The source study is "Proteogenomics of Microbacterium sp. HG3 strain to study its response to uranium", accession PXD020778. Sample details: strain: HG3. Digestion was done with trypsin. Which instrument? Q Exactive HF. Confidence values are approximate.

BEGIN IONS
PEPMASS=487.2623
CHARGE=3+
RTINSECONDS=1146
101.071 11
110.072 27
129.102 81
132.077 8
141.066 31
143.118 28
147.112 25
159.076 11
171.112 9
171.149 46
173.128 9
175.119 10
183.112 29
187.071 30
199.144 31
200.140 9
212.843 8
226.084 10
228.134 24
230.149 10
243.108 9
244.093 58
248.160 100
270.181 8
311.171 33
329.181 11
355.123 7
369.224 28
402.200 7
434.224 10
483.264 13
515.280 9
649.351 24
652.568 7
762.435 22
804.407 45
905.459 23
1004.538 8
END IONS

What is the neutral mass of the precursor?
Neutral mass = 3 × (m/z − 1.00728) = 1458.765 Da.

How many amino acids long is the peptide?
Its length is 14 residues.

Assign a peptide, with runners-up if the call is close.
ADGIVVTPSHNPPR (prob. 98%)

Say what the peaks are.
y1 175.119; y3 369.224; y4 483.264; y7 804.407; y8 905.459; b2 187.071; b3 244.093; b3-H2O 226.084; a2 159.076; internal GIV 270.181; Imm-H 110.072

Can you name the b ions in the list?
b2 and b3.

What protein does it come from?
Phosphoglucomutase (NS220_10075, A0A147EXB7, Microbacterium testaceum), residues 140 to 153; number of other genes with the same peptide: 2.